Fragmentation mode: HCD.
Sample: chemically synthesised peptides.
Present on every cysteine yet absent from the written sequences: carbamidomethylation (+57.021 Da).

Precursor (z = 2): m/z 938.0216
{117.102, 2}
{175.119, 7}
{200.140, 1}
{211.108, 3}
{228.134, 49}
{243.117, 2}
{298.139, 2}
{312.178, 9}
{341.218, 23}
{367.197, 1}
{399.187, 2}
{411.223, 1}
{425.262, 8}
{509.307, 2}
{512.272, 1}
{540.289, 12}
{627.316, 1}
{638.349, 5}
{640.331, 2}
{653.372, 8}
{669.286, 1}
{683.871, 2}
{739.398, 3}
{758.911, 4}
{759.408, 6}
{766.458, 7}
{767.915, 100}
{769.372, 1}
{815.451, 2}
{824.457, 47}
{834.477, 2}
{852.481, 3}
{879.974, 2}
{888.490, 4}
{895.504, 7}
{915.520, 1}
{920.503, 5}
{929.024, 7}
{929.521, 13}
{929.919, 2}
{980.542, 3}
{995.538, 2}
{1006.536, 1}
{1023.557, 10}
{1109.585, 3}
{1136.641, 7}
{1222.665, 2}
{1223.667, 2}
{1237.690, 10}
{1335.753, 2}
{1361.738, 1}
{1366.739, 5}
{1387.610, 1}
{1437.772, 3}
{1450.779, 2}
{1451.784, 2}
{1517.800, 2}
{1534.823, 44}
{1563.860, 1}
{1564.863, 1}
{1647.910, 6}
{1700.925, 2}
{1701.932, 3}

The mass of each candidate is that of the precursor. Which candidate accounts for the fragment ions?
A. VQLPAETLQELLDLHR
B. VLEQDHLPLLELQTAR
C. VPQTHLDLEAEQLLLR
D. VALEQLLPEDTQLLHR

A - VQLPAETLQELLDLHR. Series b and y, matched ions: 31 for A, 4 for B, 3 for C and 7 for D.

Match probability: 0.99
What each peak is: 175.119 [y1]; 200.140 [a2]; 211.108 [b2-NH3]; 228.134 [b2]; 298.139 [int. PAE]; 312.178 [y2]; 341.218 [b3]; 399.187 [int. PAET]; 411.223 [int. LPAE]; 425.262 [y3]; 509.307 [b5]; 512.272 [int. PAETL]; 540.289 [y4]; 638.349 [b6]; 640.331 [int. PAETLQ]; 653.372 [y5]; 683.871 [y11(2+)]; 739.398 [b7]; 758.911 [y13-H2O(2+)]; 759.408 [y13-NH3(2+)]; 766.458 [y6]; 767.915 [y13(2+)]; 815.451 [y14-H2O(2+)]; 824.457 [y14(2+)]; 834.477 [b8-H2O]; 852.481 [b8]; 879.974 [y15-NH3(2+)]; 888.490 [y15(2+)]; 895.504 [y7]; 929.024 [precursor-H2O(2+)]; 929.521 [precursor-H2O(2+) isotope]; 980.542 [b9]; 1006.536 [y8-NH3]; 1023.557 [y8]; 1109.585 [b10]; 1136.641 [y9]; 1222.665 [b11]; 1223.667 [b11 isotope]; 1237.690 [y10]; 1335.753 [b12]; 1366.739 [y11]; 1437.772 [y12]; 1450.779 [b13]; 1451.784 [b13 isotope]; 1517.800 [y13-NH3]; 1534.823 [y13]; 1563.860 [b14]; 1564.863 [b14 isotope]; 1647.910 [y14]; 1700.925 [b15]; 1701.932 [b15 isotope]